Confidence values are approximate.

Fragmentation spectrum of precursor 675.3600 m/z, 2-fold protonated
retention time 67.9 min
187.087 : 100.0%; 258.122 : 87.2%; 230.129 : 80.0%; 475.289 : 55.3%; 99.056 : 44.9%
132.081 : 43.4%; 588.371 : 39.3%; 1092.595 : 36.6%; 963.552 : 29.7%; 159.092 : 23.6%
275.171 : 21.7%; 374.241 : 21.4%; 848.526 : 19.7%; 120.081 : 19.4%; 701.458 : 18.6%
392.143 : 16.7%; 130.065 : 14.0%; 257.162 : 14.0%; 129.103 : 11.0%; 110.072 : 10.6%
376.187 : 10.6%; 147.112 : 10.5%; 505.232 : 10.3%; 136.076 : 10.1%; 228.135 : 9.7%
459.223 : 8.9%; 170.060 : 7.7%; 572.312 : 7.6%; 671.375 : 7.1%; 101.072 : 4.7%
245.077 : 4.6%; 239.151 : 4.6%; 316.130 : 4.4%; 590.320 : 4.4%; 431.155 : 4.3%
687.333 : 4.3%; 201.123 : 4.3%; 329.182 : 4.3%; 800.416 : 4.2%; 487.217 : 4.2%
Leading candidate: AWEDFIITVQK
How sure: 99%
Mods: none; Chemical formula: C64H96N14O18; Error: +2.0 ppm; Share of listed intensity explained: 67%; Backbone bonds with an ion: 9 of 10; Measured neutral mass: 1348.705 Da; Residues whose order the peaks leave open: A1-W2
Interpreted peaks:
ion	m/z
Q immonium	101.072
F immonium	120.081
y1-H2O	129.103
y1	147.112
W immonium	159.092
internal TV	201.123
internal VQ	228.135
a2	230.129
internal ED	245.077
y2-H2O	257.162
b2	258.122
y2	275.171
internal WE	316.130
internal TVQ	329.182
y3	374.241
internal DFI	376.187
internal EDF	392.143
internal WED	431.155
y4	475.289
internal EDFI	505.232
y5	588.371
y6	701.458
y7	848.526
y8	963.552
y9	1092.595

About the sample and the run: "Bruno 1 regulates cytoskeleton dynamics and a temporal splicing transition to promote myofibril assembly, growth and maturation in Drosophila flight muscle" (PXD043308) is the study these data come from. Organism of origin: Drosophila melanogaster. The sample: material: flight muscle. Digest: trypsin. Peptides were fragmented with HCD and the spectra were recorded on Q Exactive HF.